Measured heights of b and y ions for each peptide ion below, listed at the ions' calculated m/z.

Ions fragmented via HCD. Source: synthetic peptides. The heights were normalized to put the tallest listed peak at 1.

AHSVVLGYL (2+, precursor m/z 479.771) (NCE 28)
132.102 (0.61) "y1"
209.103 (0.07) "b2"
295.165 (0.24) "y2"
296.135 (0.08) "b3"
332.692 (0.04) "b7++"
352.187 (0.03) "y3"
395.204 (0.14) "b4"
465.271 (0.02) "y4"
494.272 (0.27) "b5"
607.356 (0.18) "b6"
664.378 (1.00) "b7"
827.441 (0.37) "b8"

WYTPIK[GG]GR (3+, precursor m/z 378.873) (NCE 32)
175.119 (0.15) "y1"
232.140 (0.58) "y2"
237.643 (0.01) "y3++"
294.185 (0.04) "y4++"
342.711 (0.31) "y5++"
350.150 (0.12) "b2"
393.235 (0.02) "y6++"
451.198 (0.15) "b3"
474.278 (1.00) "y3"
548.250 (0.01) "b4"
587.362 (0.27) "y4"
661.334 (0.02) "b5"
684.415 (0.33) "y5"
785.463 (0.01) "y6"

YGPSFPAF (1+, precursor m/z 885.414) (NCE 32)
166.086 (0.03) "y1"
221.092 (0.03) "b2"
237.123 (0.11) "y2"
318.145 (0.05) "b3"
334.176 (1.00) "y3"
405.177 (0.07) "b4"
481.245 (0.22) "y4"
552.245 (0.13) "b5"
665.329 (0.08) "y6"
720.335 (0.02) "b7"
722.351 (0.02) "y7"